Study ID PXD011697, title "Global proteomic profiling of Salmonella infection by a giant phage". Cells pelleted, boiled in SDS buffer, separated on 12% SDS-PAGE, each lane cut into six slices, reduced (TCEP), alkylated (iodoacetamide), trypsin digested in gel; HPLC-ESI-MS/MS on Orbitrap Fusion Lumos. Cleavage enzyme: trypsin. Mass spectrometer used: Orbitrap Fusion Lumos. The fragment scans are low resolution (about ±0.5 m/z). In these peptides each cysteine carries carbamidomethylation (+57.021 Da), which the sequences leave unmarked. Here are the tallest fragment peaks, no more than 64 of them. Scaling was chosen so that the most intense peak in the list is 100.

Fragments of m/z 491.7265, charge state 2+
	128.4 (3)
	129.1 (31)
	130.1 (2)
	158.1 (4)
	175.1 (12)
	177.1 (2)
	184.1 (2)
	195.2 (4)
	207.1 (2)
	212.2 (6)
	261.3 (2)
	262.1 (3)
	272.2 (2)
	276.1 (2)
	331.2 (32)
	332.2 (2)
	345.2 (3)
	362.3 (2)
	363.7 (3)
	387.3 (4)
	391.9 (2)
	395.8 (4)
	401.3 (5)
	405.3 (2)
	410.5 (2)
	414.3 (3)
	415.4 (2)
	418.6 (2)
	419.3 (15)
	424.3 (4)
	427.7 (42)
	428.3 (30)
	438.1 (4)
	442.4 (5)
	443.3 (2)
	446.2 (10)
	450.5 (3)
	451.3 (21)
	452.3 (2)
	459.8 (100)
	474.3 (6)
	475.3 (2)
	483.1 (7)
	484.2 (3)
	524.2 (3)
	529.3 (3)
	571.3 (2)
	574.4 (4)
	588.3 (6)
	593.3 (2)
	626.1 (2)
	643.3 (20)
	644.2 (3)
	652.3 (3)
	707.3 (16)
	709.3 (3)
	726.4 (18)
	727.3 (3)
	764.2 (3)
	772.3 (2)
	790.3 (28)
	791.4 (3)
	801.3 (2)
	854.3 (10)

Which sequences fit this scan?
1. KM[Oxidation]NM[Oxidation]DGVR [very strong, 99%]

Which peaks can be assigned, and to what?
158.1 y(1)-NH3; 175.1 y(1); 276.1 b(2); 331.2 y(3); 427.7 y(7)^2+; 446.2 y(4); 593.3 y(5); 652.3 b(5); 707.3 y(6); 709.3 b(6); 790.3 b(7)-H2O; 854.3 y(7)

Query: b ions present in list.
b2, b5 and b6.

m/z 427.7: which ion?
m/z 427.7 = y(7)^2+; the last 7 residues (MNMDGVR), charge 2+.

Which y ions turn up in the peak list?
y1, y3, y4, y5, y6 and y7.

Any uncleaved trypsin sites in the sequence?
The sequence shows 1: after K1.